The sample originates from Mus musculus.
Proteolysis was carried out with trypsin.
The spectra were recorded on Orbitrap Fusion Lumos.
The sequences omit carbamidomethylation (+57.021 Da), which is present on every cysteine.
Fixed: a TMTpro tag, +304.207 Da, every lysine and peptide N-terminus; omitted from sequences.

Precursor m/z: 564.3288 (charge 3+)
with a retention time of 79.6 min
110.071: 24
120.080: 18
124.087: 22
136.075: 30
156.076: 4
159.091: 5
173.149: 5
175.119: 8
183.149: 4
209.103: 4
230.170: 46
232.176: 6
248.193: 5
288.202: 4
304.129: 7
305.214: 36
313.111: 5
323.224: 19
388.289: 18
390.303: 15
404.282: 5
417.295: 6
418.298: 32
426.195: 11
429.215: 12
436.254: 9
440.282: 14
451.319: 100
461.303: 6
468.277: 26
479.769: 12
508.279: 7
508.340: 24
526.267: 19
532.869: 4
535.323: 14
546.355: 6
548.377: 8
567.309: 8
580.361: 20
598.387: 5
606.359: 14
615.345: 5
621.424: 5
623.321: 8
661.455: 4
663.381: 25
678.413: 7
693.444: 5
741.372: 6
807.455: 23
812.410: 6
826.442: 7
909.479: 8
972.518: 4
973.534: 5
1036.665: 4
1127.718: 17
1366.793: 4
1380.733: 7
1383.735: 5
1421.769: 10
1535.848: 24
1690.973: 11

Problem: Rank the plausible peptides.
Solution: MVAGYTAIEK
Match confidence: near certain

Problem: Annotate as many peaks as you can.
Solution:
451.319 → y1
580.361 → y2
693.444 → y3
436.254 → b1
535.323 → b2
606.359 → b3
663.381 → b4
826.442 → b5
909.479 → b6-18
1690.973 → parent
136.075 → imm(Y)
305.214 → intact tag